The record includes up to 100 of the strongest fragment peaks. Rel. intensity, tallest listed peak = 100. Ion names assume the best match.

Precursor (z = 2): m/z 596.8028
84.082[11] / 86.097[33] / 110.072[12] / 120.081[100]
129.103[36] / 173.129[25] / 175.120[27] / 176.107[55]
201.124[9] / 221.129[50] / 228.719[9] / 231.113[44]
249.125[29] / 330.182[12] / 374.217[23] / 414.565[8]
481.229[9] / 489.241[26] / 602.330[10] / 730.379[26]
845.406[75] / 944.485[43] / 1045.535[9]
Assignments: y1 +R (175.120) | y3 +QA (374.217) | y4 +D (489.241) | y5 +I (602.330) | y8 +VDQ (944.485) | y9 +T (1045.535) | b2 +FT (249.125) | b2-H2O (231.113) | b3-H2O (330.182) | a2 (221.129) | TV-CO internal (173.129) | TV internal (201.124) | Imm-L/I (86.097) | Imm-F (120.081)
Matches: {"FTVDQIDQAR": "confident"}
Modifications: none
Matched intensity: 65%
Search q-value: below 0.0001
Order taken from the database: V3-Q5, Q8-A9

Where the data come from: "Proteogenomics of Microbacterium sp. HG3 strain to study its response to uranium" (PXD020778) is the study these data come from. The sample was prepared from Microbacterium sp. Sample details: strain: HG3. Protein digestion was performed with trypsin. Instrument = Q Exactive HF.